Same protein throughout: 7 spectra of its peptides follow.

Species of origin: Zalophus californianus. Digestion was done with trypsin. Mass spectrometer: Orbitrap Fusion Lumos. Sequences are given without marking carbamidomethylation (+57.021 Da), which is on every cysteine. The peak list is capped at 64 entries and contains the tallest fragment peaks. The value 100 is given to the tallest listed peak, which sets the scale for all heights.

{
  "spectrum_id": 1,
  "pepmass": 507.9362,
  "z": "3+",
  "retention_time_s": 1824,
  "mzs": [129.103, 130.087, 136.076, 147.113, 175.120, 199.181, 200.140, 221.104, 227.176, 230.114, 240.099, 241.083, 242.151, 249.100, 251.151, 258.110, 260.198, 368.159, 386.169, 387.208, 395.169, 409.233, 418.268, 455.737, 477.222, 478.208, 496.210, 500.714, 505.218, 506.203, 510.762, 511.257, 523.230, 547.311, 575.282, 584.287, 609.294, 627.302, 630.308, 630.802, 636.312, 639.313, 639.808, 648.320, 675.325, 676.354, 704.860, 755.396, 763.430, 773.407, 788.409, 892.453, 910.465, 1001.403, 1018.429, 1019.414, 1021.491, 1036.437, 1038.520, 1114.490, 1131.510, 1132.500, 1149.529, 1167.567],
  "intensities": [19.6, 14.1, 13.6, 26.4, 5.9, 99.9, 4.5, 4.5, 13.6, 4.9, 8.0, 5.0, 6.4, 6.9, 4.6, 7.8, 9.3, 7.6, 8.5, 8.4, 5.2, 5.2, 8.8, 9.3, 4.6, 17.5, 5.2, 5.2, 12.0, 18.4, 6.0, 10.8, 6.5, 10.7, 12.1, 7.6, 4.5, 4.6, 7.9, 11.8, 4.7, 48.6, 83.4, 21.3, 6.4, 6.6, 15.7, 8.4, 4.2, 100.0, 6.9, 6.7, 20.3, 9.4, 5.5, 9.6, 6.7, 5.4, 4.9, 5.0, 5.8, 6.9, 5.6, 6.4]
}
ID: LIQEQHPEEGTIK
Estimated probability: 99%
Not ruled out: none found
Explained peaks: 147.113 y1+ | 260.198 y2+ | 418.268 y4+ | 547.311 y5+ | 676.354 y6+ | 773.407 y7+ | 387.208 y7++ | 910.465 y8+ | 455.737 y8++ | 1038.520 y9+ | 1167.567 y10+ | 584.287 y10++ | 648.320 y11++ | 704.860 y12++ | 227.176 b2+ | 129.103 y1-H2O+ | 130.087 y1-NH3+ | 755.396 y7-H2O+ | 892.453 y8-H2O+ | 1021.491 y9-NH3+ | 510.762 y9-H2O++ | 511.257 y9-NH3++ | 575.282 y10-H2O++ | 639.313 y11-H2O++ | 639.808 y11-NH3++ | 199.181 a2+ | 230.114 QE-CO internal | 240.099 QE-H2O internal | 242.151 IQ internal | 258.110 QE internal | 368.159 QEQ-H2O internal | 386.169 QEQ internal | 395.169 EQH internal | 523.230 QEQH internal | 627.302 PEEGTI internal

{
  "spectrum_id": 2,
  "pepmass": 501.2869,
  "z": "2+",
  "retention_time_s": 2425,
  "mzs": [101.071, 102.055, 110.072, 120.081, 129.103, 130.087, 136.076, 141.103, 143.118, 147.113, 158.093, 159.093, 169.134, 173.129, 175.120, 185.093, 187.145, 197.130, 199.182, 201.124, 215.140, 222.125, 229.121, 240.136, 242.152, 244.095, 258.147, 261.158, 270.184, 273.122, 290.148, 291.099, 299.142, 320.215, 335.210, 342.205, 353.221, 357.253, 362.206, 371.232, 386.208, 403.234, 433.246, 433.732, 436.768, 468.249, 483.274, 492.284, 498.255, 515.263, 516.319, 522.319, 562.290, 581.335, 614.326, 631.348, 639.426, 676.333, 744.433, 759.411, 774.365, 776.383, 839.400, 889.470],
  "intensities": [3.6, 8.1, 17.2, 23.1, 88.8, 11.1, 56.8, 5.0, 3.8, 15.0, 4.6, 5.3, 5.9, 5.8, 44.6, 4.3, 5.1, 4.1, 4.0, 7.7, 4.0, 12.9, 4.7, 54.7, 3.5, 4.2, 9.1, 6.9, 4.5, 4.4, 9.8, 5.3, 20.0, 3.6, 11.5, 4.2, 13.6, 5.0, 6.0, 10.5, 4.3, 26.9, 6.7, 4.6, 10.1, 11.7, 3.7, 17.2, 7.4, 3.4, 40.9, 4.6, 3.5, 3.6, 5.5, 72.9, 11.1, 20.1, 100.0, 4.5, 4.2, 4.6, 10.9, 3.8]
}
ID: EKLDILDR
Estimated probability: 99%
Not ruled out: none found
Explained peaks: 175.120 y1+ | 290.148 y2+ | 403.234 y3+ | 516.319 y4+ | 631.348 y5+ | 744.433 y6+ | 436.768 y7++ | 258.147 b2+ | 371.232 b3+ | 158.093 y1-NH3+ | 273.122 y2-NH3+ | 386.208 y3-NH3+ | 614.326 y5-NH3+ | 240.136 b2-H2O+ | 353.221 b3-H2O+ | 468.249 b4-H2O+ | 581.335 b5-H2O+ | 102.055 a1+ | 492.284 parent-H2O++ | 201.124 LD-CO internal | 229.121 LD internal | 342.205 LDI internal

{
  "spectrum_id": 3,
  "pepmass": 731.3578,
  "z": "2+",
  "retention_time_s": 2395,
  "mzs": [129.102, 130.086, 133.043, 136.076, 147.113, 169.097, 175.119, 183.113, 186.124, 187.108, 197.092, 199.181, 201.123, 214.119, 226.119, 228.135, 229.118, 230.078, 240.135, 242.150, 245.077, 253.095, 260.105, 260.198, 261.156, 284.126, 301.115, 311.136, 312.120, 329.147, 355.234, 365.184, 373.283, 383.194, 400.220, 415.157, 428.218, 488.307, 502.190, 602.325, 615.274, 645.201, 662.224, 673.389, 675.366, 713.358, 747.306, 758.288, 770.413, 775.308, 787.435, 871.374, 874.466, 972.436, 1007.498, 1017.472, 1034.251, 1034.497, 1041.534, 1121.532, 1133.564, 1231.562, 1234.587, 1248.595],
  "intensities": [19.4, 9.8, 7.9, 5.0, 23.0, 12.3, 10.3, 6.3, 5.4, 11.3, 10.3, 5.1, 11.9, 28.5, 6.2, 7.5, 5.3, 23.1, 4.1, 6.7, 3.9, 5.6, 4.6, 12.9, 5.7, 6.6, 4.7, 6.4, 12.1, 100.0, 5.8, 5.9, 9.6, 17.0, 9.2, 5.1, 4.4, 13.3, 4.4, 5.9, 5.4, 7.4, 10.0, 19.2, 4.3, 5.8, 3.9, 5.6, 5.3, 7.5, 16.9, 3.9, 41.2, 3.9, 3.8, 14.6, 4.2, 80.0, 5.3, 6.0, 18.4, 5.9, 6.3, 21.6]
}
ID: VNDVCSNGQDLIK
Estimated probability: 99%
Not ruled out: none found
Explained peaks: 147.113 y1+ | 260.198 y2+ | 373.283 y3+ | 488.307 y4+ | 673.389 y6+ | 787.435 y7+ | 874.466 y8+ | 1034.497 y9+ | 1133.564 y10+ | 1248.595 y11+ | 214.119 b2+ | 329.147 b3+ | 428.218 b4+ | 129.102 y1-H2O+ | 130.086 y1-NH3+ | 770.413 y7-NH3+ | 1017.472 y9-NH3+ | 1231.562 y11-NH3+ | 197.092 b2-NH3+ | 311.136 b3-H2O+ | 312.120 b3-NH3+ | 186.124 a2+ | 400.220 a4+ | 201.123 DL-CO internal | 229.118 DL internal | 230.078 ND internal | 260.105 VC internal | 301.115 GQD internal | 415.157 NGQD internal | 133.043 immonium C(cam)

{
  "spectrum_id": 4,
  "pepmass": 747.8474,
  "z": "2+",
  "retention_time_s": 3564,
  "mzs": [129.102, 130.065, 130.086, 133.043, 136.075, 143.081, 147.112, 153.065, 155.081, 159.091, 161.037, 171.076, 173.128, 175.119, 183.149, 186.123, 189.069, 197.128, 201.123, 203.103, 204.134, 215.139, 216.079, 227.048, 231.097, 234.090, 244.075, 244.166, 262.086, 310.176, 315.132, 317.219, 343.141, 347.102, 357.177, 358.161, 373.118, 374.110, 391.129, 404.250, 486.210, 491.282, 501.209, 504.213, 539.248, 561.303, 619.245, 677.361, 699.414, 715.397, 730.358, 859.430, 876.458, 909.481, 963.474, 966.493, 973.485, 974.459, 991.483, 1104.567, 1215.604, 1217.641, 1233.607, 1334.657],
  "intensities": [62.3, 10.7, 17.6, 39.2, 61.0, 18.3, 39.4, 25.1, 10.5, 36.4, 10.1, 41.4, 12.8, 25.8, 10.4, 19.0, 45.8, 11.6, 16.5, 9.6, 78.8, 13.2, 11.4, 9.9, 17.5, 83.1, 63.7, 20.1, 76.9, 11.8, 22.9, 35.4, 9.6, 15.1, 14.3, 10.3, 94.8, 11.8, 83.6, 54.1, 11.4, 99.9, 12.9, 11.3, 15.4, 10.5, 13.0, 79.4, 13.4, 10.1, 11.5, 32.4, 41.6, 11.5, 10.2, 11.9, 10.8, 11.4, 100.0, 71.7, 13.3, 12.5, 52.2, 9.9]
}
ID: CTELDQAWSSLGK
Estimated probability: 99%
Not ruled out: none found
Explained peaks: 147.112 y1+ | 204.134 y2+ | 317.219 y3+ | 404.250 y4+ | 491.282 y5+ | 677.361 y6+ | 876.458 y8+ | 991.483 y9+ | 1104.567 y10+ | 1233.607 y11+ | 1334.657 y12+ | 262.086 b2+ | 391.129 b3+ | 504.213 b4+ | 619.245 b5+ | 129.102 y1-H2O+ | 130.086 y1-NH3+ | 186.123 y2-H2O+ | 859.430 y8-NH3+ | 974.459 y9-NH3+ | 1215.604 y11-H2O+ | 244.075 b2-H2O+ | 373.118 b3-H2O+ | 133.043 a1+ | 234.090 a2+ | 173.128 SL-CO internal | 201.123 SL internal | 203.103 TE-CO internal | 231.097 TE internal | 315.132 DQA internal | 357.177 LDQ internal | 358.161 ELD internal | 501.209 DQAW internal | 159.091 immonium W

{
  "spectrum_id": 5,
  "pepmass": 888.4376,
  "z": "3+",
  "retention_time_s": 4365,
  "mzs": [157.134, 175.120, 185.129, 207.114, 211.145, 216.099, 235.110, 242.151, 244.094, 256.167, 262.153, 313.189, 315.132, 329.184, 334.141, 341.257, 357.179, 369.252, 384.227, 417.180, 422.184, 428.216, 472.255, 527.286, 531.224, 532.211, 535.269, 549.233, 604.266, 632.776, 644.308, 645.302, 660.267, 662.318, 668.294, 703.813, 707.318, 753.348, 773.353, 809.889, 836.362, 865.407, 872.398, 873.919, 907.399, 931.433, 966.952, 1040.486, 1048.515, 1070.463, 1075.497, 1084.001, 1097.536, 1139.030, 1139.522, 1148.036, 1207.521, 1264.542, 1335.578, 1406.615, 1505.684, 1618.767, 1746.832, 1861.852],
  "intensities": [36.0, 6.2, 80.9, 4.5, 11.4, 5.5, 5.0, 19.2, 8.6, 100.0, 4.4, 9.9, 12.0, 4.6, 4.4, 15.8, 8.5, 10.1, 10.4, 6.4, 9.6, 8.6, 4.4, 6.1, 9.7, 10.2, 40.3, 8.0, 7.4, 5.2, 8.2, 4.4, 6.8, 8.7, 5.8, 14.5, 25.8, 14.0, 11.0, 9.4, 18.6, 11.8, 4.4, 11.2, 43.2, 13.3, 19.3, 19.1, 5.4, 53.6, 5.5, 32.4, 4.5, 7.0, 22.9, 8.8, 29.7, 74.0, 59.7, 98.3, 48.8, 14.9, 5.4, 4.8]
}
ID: IAALQSFADQLVAAGHYAEGDICSR
Estimated probability: 99%
Not ruled out: none found
Explained peaks: 175.120 y1+ | 262.153 y2+ | 422.184 y3+ | 535.269 y4+ | 707.318 y6+ | 836.362 y7+ | 907.399 y8+ | 1070.463 y9+ | 1207.521 y10+ | 604.266 y10++ | 1264.542 y11+ | 632.776 y11++ | 1335.578 y12+ | 668.294 y12++ | 1406.615 y13+ | 703.813 y13++ | 1505.684 y14+ | 753.348 y14++ | 1618.767 y15+ | 809.889 y15++ | 1746.832 y16+ | 873.919 y16++ | 1861.852 y17+ | 931.433 y17++ | 966.952 y18++ | 1040.486 y19++ | 1084.001 y20++ | 1148.036 y21++ | 185.129 b2+ | 256.167 b3+ | 369.252 b4+ | 865.407 y16-NH3++ | 1075.497 y20-NH3++ | 1139.030 y21-H2O++ | 1139.522 y21-NH3++ | 157.134 a2+ | 341.257 a4+ | 207.114 SF-CO internal | 216.099 QS internal | 235.110 SF internal | 242.151 LQ internal | 244.094 DQ internal | 313.189 ALQ internal | 315.132 ADQ internal | 329.184 LQS internal | 334.141 FAD internal | 357.179 DQL internal | 384.227 AALQ internal | 428.216 ADQL internal

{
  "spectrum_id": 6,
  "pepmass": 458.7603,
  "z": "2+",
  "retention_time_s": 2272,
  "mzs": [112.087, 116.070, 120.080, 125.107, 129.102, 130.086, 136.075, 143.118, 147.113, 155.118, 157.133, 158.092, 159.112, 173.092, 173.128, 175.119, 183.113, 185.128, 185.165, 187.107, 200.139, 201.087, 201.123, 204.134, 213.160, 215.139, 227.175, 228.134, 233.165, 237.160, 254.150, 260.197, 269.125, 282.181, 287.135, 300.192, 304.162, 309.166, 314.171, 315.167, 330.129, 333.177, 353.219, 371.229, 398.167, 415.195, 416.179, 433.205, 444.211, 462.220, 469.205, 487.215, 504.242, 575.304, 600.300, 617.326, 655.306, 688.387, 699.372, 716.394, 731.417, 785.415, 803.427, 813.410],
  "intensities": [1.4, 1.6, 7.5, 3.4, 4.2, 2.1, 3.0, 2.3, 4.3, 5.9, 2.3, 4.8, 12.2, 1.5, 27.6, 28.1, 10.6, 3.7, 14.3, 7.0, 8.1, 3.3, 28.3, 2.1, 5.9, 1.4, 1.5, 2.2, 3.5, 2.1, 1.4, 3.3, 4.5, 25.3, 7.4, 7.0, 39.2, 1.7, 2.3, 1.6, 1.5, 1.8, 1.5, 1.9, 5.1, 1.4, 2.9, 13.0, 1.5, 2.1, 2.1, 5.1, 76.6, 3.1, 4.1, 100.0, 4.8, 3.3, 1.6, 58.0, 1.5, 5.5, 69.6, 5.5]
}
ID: LSVLAEER
Estimated probability: 99%
Not ruled out: none found
Explained peaks: 175.119 y1+ | 304.162 y2+ | 433.205 y3+ | 504.242 y4+ | 617.326 y5+ | 309.166 y5++ | 716.394 y6+ | 803.427 y7+ | 201.123 b2+ | 300.192 b3+ | 158.092 y1-NH3+ | 287.135 y2-NH3+ | 415.195 y3-H2O+ | 416.179 y3-NH3+ | 487.215 y4-NH3+ | 600.300 y5-NH3+ | 699.372 y6-NH3+ | 785.415 y7-H2O+ | 183.113 b2-H2O+ | 282.181 b3-H2O+ | 173.128 a2+ | 157.133 LA-CO internal | 159.112 SV-CO internal | 173.092 AE-CO internal | 185.128 LA internal | 185.165 VL-CO internal | 187.107 SV internal | 201.087 AE internal | 213.160 VL internal | 314.171 LAE internal | 330.129 AEE internal | 371.229 SVLA internal | 112.087 immonium R-NH3

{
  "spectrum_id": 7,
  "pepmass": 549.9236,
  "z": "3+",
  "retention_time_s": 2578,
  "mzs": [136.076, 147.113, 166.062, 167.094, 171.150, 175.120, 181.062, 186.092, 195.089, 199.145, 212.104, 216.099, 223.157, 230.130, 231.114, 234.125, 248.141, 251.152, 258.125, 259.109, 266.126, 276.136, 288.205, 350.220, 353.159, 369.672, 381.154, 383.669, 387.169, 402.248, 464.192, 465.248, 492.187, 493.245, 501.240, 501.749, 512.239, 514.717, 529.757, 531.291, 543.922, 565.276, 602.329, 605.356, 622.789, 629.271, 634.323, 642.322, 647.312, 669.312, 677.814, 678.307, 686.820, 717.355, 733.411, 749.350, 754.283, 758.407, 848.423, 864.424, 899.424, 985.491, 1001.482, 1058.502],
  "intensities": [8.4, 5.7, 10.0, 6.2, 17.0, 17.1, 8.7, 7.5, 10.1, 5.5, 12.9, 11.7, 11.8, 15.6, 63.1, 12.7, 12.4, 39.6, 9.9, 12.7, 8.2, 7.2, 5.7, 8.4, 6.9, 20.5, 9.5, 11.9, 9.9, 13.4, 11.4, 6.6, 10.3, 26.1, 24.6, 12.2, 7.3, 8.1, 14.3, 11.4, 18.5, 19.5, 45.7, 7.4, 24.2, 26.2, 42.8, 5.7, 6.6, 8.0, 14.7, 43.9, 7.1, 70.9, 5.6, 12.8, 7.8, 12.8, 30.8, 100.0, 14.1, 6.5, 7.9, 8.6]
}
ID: QFQDAGHFDAENIR
Estimated probability: 99%
Not ruled out: none found
Explained peaks: 175.120 y1+ | 288.205 y2+ | 402.248 y3+ | 531.291 y4+ | 602.329 y5+ | 717.355 y6+ | 864.424 y7+ | 1001.482 y8+ | 1058.502 y9+ | 529.757 y9++ | 565.276 y10++ | 622.789 y11++ | 686.820 y12++ | 276.136 b2+ | 677.814 y12-H2O++ | 678.307 y12-NH3++ | 258.125 b2-H2O+ | 259.109 b2-NH3+ | 387.169 b3-NH3+ | 629.271 b6-H2O+ | 383.669 b7-H2O++ | 514.717 b9-H2O++ | 248.141 a2+ | 543.922 parent-H2O+++ | 167.094 GH-CO internal | 195.089 GH internal | 266.126 AGH internal | 381.154 DAGH internal
Probable second peptide in the scan: LHVDPENFK (2+), giving 147.113 y1+ | 251.152 b2+ | 350.220 b3+ | 465.248 b4+ | 634.323 y5+ | 749.350 y6+ | 848.423 y7+

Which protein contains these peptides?
Spectrin alpha chain, non-erythrocytic 1 (SPTAN1, A0A6J2F0Q8).